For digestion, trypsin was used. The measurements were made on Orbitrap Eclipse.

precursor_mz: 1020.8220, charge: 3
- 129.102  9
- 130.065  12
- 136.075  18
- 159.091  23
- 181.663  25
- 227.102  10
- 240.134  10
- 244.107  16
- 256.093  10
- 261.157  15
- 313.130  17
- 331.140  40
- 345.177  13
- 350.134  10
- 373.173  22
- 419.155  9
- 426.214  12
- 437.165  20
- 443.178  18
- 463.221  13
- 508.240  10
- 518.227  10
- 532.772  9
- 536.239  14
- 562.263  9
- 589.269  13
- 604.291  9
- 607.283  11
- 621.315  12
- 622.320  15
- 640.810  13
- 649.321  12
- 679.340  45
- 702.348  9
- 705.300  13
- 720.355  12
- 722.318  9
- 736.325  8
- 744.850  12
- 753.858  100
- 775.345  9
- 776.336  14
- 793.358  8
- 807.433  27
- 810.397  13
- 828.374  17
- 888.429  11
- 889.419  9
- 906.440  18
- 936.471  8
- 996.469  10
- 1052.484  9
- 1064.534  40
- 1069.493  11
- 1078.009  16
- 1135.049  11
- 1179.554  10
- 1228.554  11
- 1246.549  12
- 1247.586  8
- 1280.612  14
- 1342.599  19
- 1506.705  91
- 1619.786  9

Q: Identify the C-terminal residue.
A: Lysine (K).

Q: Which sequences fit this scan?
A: WGSLYDALYGTDVIPETDGAEKGPTYNK
Estimated confidence: confident, 98%

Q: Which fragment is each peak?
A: y2 at 261.157 | y5 at 622.320 | y6 at 679.340 | y7 at 807.433 | y8 at 936.471 | y10 at 1064.534 | y10(2+) at 532.772 | y11 at 1179.554 | y12 at 1280.612 | y12(2+) at 640.810 | y14 at 1506.705 | y14(2+) at 753.858 | y15 at 1619.786 | y15(2+) at 810.397 | y19(2+) at 996.469 | y20(2+) at 1078.009 | b2 at 244.107 | b3 at 331.140 | b5 at 607.283 | b6 at 722.318 | b7 at 793.358 | b8 at 906.440 | b9 at 1069.493 | b12 at 1342.599 | y1-H2O at 129.102 | y4-NH3 at 508.240 | y14-H2O(2+) at 744.850 | b3-H2O at 313.130 | b4-H2O at 426.214 | b5-H2O at 589.269 | b7-H2O at 775.345 | b8-H2O at 888.429 | internal PE at 227.102 | internal YDA at 350.134 | internal GTDV at 373.173 | internal YGTD at 437.165 | internal PETD at 443.178 | internal LYDA at 463.221 | Imm-Y at 136.075 | Imm-W at 159.091

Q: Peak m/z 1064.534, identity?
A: m/z: 1064.534 | Ion: y10 | Description: the last 10 residues (GAEKGPTYNK), charge 1+